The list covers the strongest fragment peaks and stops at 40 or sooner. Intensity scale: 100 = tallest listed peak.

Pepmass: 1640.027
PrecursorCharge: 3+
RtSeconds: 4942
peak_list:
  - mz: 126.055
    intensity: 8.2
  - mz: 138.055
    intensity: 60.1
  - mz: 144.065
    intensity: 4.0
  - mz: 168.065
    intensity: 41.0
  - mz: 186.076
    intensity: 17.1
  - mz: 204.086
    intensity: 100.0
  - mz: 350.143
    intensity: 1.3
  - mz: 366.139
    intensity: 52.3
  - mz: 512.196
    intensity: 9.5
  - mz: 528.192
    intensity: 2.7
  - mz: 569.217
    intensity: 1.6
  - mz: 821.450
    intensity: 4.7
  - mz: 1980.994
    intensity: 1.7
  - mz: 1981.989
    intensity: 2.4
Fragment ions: no assignments
Rank 1: none found

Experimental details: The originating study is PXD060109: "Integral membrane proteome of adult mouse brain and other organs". Sample origin: Mus musculus. Membrane preparations extracted with 100 mM Na2CO3 pH 11, pellets solubilized in ComplexioLyte91, short SDS-PAGE, in-gel tryptic digestion; nanoLC C18 reversed-phase, LTQ Orbitrap XL (also Q Exactive HF-X), label-free quantification. Conditions of this sample: genotype: wild type; material: bladder; extract: integral membrane fraction (carbonate-extracted); time: adult. The digesting enzyme was trypsin.